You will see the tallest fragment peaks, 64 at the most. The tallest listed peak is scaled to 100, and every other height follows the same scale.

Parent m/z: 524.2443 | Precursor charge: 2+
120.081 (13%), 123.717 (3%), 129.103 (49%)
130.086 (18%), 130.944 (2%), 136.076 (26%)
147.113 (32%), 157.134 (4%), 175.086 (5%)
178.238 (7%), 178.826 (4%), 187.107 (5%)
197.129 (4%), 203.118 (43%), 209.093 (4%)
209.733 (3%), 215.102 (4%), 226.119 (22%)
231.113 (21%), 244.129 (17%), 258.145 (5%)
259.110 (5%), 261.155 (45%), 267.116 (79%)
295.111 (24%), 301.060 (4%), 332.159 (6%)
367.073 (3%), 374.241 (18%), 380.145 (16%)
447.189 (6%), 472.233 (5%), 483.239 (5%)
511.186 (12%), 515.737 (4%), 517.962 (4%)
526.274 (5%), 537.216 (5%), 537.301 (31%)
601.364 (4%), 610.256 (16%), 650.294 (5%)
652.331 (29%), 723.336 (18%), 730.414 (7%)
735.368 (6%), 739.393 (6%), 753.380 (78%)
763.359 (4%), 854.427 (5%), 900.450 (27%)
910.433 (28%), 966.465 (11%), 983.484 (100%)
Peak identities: 147.113 = y1 +K, 261.155 = y2 +N, 374.241 = y3 +L, 537.301 = y4 +Y, 652.331 = y5 +D, 753.380 = y6 +T, 900.450 = y7 +F, 295.111 = b2 +M[+15.9949]F, 511.186 = b4 +TD, 129.103 = y1-H2O, 130.086 = y1-NH3, 244.129 = y2-NH3, 735.368 = y6-H2O, 231.113 = b2-CH4SO, 332.159 = b3-CH4SO, 447.189 = b4-CH4SO, 610.256 = b5-CH4SO, 723.336 = b6-CH4SO, 267.116 = a2, 515.737 = precursor-NH3²⁺, 380.145 = TDY internal, 120.081 = F immonium, 136.076 = Y immonium
Matches:
#1 M[+15.9949]FTDYLNK - near certain
PTMs: oxidation on M1; Chemical formula: C47H70N10O15S; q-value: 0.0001; From protein: Protein MEMO1 (LOC113508954, A0A7E5X5F3); Protein positions: 227-234; Species: Trichoplusia ni; Observed mass: 1046.474 Da

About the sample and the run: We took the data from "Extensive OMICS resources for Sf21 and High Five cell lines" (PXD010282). The study's record names Spodoptera frugiperda and Trichoplusia ni. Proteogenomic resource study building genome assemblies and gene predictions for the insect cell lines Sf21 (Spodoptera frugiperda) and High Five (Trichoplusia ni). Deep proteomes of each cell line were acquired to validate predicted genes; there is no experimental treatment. Sample conditions: strain: High Five; material: cells; extract: tryptic peptides, high pH reversed-phase prefractionated; method: MaxQuant Andromeda peak list, HCD FTMS. Proteins were cut into peptides with trypsin. The peak lists were processed by MaxQuant, which moves fragments of known charge to their 1+ m/z.